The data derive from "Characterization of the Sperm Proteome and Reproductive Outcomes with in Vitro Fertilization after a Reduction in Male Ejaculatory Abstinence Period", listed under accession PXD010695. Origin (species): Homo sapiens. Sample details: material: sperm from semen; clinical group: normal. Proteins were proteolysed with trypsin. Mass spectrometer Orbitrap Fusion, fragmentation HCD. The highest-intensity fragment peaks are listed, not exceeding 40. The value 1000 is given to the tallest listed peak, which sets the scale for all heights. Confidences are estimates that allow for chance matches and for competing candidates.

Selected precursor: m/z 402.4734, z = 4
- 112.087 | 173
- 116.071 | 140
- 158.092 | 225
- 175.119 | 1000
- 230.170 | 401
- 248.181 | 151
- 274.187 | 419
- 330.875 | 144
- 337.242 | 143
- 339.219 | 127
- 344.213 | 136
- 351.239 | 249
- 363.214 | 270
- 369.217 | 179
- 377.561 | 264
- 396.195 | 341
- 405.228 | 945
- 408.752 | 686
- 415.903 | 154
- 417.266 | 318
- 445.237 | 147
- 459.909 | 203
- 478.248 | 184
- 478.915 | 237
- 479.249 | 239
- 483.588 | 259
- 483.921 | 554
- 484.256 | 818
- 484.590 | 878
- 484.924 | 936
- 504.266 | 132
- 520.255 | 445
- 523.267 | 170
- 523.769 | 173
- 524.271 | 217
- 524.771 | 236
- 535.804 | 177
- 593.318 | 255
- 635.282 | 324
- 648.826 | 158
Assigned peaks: 175.119 (y1 +R), 274.187 (y2 +V), 405.228 (y3 +M), 520.255 (y4 +D), 635.282 (y5 +D), 396.195 (y6^2+ +R), 344.213 (b1 +(tmt)-N), 351.239 (b2^2+ +K(tmt)), 408.752 (b3^2+ +D), 363.214 (b5^3+ +RD), 445.237 (b7^3+ +DM), 158.092 (y1-17), 535.804 (b5-17^2+), 593.318 (b6-17^2+), 112.087 (immonium R-17), 230.170 (tag ion)
Hits:
* (tmt)-NK(tmt)DRDDMVR, 99%
Mods: a TMT 6/10/11-plex tag on the N-terminus and a TMT 6/10/11-plex tag on K2
Molecular formula: C60[13C]8H117N19[15N]2O21S
Calculated monoisotopic mass: 1605.8663 Da
Error: -1.1 ppm
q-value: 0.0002
Organism: Homo sapiens
Precursor neutral mass: 1605.864 Da
Order not fixed by the main ion series: none